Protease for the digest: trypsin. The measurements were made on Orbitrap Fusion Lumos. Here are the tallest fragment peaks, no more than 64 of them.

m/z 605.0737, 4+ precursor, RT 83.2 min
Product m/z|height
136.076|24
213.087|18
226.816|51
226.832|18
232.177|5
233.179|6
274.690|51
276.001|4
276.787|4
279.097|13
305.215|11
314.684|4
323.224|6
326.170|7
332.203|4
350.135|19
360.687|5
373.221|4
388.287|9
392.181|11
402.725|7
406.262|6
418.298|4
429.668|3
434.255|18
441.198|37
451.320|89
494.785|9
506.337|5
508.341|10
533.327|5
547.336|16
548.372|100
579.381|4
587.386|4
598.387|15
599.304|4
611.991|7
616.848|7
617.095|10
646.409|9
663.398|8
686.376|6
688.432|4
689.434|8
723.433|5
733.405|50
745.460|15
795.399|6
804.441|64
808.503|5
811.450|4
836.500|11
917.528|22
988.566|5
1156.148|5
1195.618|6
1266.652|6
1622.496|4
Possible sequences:
* (tmtpro)-EIGEALYDAYPDLDPK(tmtpro) [0.99]
Elemental formula: C98[13C]14H171N19[15N]4O35
Theoretical neutral mass: 2416.2659 Da
Share of listed intensity explained: 68%
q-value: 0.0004
Residues the ladder does not order: G3-E4, Y7-D8, P11-L13
Ion assignments: 451.320 is y_1, 548.372 is y_2, 274.690 is y_2++, 663.398 is y_3, 332.203 is y_3++, 988.566 is y_6, 494.785 is y_6++, 434.255 is b_1, 547.336 is b_2, 733.405 is b_4, 804.441 is b_5, 917.528 is b_6, 1195.618 is b_8, 1266.652 is b_9, 406.262 is a_1, 213.087 is int(PD), 279.097 is int(YD), 326.170 is int(PDL), 350.135 is int(YDA), 392.181 is int(LYD), 441.198 is int(PDLD), 136.076 is Y immonium, 305.215 is cleaved tag